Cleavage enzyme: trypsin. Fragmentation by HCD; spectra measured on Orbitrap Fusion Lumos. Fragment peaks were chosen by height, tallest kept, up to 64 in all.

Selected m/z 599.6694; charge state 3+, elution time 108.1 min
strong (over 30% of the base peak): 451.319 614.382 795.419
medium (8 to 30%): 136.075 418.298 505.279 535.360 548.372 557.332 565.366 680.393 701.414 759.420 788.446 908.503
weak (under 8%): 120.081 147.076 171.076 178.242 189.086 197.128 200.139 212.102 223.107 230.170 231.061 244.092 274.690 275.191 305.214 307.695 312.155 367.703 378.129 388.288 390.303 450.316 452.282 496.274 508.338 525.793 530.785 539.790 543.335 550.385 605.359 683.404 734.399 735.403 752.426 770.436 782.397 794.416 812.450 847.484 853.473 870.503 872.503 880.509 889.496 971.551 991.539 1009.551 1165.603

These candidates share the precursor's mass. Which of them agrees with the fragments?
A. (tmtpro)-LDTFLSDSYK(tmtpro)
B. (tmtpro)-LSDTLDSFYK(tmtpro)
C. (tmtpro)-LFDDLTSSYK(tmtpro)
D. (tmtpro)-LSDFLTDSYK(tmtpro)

Answer: C
Matched b and y ions: 5 for A, 4 for B, 12 for C and 6 for D.

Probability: 99%
Matched peaks: {"y1": 451.319, "y2": 614.382, "y2++": 307.695, "y3": 701.414, "y4": 788.446, "y5": 889.496, "b1": 418.298, "b2": 565.366, "b3": 680.393, "b4": 795.419, "b5": 908.503, "b6": 1009.551, "y3-H2O": 683.404, "y4-H2O": 770.436, "b6-H2O": 991.539, "b8-H2O": 1165.603, "a1": 390.303, "a5": 880.509, "TS-H2O internal": 171.076, "TS internal": 189.086, "DD internal": 231.061, "FDD internal": 378.129, "imm. F": 120.081, "imm. Y": 136.075, "intact tag": 305.214}